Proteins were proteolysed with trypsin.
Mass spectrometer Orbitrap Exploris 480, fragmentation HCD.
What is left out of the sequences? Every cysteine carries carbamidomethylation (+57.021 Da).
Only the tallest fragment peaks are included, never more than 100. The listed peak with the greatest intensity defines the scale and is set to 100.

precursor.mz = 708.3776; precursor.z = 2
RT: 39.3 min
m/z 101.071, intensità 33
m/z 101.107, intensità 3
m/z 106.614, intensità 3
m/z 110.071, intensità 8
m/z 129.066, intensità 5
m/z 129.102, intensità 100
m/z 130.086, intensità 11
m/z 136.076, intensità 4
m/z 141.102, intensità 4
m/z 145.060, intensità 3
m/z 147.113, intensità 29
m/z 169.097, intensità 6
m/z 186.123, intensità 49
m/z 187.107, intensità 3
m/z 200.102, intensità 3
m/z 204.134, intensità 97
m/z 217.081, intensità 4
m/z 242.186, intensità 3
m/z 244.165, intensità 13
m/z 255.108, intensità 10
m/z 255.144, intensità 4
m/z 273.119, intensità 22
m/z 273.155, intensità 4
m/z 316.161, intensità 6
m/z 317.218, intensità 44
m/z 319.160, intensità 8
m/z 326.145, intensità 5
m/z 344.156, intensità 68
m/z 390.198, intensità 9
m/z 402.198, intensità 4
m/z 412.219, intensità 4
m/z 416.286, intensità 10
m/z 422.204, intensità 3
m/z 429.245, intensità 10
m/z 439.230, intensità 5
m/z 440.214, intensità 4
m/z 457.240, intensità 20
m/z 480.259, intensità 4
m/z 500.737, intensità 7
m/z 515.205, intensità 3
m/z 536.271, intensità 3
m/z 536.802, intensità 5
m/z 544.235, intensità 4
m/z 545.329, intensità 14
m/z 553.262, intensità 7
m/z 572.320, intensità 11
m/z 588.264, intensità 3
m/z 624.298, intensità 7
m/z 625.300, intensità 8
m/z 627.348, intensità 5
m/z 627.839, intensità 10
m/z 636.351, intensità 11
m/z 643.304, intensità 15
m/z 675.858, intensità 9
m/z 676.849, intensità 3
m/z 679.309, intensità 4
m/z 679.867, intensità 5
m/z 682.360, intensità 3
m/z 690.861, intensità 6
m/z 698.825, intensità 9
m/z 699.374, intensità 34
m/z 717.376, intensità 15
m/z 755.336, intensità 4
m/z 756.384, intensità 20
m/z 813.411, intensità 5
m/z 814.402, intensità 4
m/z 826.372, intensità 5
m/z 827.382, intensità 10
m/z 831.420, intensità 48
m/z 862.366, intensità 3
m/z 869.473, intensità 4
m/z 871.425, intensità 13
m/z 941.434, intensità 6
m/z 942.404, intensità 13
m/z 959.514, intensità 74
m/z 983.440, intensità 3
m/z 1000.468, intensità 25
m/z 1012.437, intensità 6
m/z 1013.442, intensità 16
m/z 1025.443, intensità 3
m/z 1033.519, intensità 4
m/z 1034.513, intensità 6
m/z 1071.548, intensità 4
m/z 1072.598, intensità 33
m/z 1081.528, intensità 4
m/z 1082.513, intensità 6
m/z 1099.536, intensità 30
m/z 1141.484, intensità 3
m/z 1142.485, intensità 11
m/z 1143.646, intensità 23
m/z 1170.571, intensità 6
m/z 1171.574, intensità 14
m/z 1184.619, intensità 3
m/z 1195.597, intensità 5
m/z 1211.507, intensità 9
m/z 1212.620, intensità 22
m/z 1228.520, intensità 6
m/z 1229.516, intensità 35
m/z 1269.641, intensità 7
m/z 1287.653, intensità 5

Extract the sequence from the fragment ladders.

In neutral form, the 2+ precursor at m/z 708.3776 has a mass of 1414.741 Da.

y ions, from the C-terminus, starting at water plus a proton (19.018):
y1 147.113: +128.095 = K
y2 204.134: +57.021 = G
y3 317.218: +113.084 = L/I
y4 416.286: +99.068 = V
y5 545.329: +129.043 = E
y7 717.376: +172.047 = a gap consistent with D + G
y8 831.420: +114.044 = N
y9 959.514: +128.094 = K
y10 1072.598: +113.084 = L/I
Subtract the last y ion from the whole peptide (MH+): 343.15 = a gap of unknown composition

From the N-terminus, the b series, with one proton (1.007) as its origin:
b2 145.060: +144.053 = a gap consistent with G + S
b3 273.119: +128.059 = Q
b4 344.156: +71.037 = A
b5 457.240: +113.084 = L/I
b7 699.374: +242.134 = a gap consistent with E + L/I, or K + N
b9 871.425: +172.051 = a gap consistent with D + G
b10 1000.468: +129.043 = E
b11 1099.536: +99.068 = V
b12 1212.620: +113.084 = L/I
b13 1269.641: +57.021 = G
What remains between the final b ion and the whole peptide (MH+, less water)? 128.10 = K

The steps fix [144.053]QALKN[172.051]EVLGK, where a mass stands for residues that they leave open. L is written for L/I.

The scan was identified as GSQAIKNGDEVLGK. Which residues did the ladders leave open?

144.053 = GS (calculated 144.053)
172.051 = GD (calculated 172.048)
The whole peptide comes to 1414.742 Da, against 1414.741 measured.

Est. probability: 99%
Fragment matches:
129.102  y1-H2O+
204.134  y2+
959.514  y9+
344.156  b4+
831.420  y8+
317.218  y3+
699.374  b7+
1072.598  y10+
101.071  immonium Q
1099.536  b11+
147.113  y1+
1000.468  b10+
1212.620  b12+
273.119  b3+
457.240  b5+
717.376  y7+
545.329  y5+
871.425  b9+
572.320  y11++
636.351  y12++
130.086  y1-NH3+
416.286  y4+
627.839  y12-NH3++
255.108  b3-H2O+
429.245  a5+
1269.641  b13+
500.737  b10++
1082.513  b11-NH3+
316.161  a4+
536.802  y10++
627.348  y12-H2O++
439.230  b5-H2O+
326.145  b4-H2O+
679.867  y13++
1195.597  b12-NH3+
813.411  y8-H2O+
480.259  y9++
440.214  b5-NH3+
1081.528  b11-H2O+
1071.548  a11+
983.440  b10-NH3+
145.060  b2+
101.107  immonium K
242.186  IK internal
1184.619  a12+
187.107  y2-NH3+
200.102  QA internal
Probably co-isolated: GKSEADAMAYADGK, 2+, precursor 707.32. Ions: b2+ 186.123, b3+ 273.155, y3+ 319.160, y4+ 390.198, b4+ 402.198, y5+ 553.262, b6+ 588.264, y6+ 624.298, y7+ 755.336, y8+ 826.372, y10+ 1012.437, y11+ 1141.484, y12+ 1228.520